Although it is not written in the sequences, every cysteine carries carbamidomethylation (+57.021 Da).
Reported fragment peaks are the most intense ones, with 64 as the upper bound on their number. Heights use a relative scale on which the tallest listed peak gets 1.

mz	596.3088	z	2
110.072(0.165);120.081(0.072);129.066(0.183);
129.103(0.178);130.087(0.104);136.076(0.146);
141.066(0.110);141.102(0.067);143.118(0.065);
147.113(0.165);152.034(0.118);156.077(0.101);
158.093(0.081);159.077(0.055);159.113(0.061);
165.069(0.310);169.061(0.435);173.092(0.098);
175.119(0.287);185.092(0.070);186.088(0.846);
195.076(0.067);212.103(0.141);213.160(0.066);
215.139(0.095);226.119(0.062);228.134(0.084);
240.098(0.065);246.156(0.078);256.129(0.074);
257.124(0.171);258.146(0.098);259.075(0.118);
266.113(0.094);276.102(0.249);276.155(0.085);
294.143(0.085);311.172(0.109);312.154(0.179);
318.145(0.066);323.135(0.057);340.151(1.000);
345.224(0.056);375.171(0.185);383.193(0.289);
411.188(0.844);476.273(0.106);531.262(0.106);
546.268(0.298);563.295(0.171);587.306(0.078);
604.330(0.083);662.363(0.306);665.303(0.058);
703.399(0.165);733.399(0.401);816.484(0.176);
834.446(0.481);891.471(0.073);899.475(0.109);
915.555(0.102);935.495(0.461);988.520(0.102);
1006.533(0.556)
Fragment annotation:
175.12  y1 +R
246.16  y2 +A
345.22  y3 +V
563.30  y4 +W[Dioxidation]
662.36  y5 +V
733.40  y6 +A
834.45  y7 +T
935.50  y8 +T
1006.53  y9 +A
186.09  b2 +GQ
257.12  b3 +A
546.27  y4-NH3
988.52  y9-H2O
169.06  b2-NH3
240.10  b3-NH3
158.09  a2
587.31  precursor-H2O²⁺
173.09  internal AT
318.15  internal VW[Dioxidation]
Best hit: GQATTAVW[Dioxidation]VAR, 0.90
Error: -1.1 ppm; Matched intensity: 42%; Bonds covered: 9 of 10; Neutral mass: 1190.603 Da; Residues whose order the peaks leave open: G1-Q2

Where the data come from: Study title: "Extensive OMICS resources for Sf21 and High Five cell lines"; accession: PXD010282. Organisms in this study: Spodoptera frugiperda and Trichoplusia ni. The peptides come from proteins digested with trypsin. Peaks come from MaxQuant's processed lists, in which most multiply charged fragments are given as 1+.